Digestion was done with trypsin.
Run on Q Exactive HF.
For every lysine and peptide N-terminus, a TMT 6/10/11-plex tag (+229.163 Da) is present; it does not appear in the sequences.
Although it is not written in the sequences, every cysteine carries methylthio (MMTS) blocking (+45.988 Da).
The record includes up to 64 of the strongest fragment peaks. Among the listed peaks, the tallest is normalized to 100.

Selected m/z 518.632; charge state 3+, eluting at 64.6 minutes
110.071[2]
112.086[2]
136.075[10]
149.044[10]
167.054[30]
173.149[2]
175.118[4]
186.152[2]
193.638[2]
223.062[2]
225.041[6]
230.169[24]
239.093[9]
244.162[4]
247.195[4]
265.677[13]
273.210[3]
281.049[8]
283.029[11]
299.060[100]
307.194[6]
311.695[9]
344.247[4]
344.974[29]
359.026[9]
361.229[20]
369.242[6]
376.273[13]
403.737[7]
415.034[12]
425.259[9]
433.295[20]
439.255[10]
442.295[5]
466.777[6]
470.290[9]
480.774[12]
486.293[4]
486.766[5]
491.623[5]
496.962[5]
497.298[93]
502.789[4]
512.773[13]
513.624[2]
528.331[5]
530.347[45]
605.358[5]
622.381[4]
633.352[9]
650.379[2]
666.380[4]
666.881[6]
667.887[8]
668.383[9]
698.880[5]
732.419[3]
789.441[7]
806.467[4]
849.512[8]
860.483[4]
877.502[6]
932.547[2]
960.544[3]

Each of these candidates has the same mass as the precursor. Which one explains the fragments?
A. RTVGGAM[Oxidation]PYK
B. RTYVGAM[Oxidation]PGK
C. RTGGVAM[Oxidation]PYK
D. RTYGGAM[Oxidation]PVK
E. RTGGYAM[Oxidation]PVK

(B)
Series b and y, matched ions: 3 for A, 12 for B, 3 for C, 4 for D and 3 for E.

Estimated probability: 0.99
Identified fragments:
497.30 parent-CH4SO+++
530.35 y3
230.17 tag ion
433.30 y2
265.68 y3++
512.77 b7++
376.27 y1
439.26 b6++
136.08 Y immonium
633.35 b3-NH3
470.29 b2-NH3
849.51 a6
403.74 b5++
789.44 b5-NH3
877.50 b6
806.47 b5
244.16 b2++
622.38 a3
860.48 b6-NH3
732.42 b4-NH3
960.54 b7-CH4SO
112.09 R-NH3 immonium
650.38 b3
193.64 b1++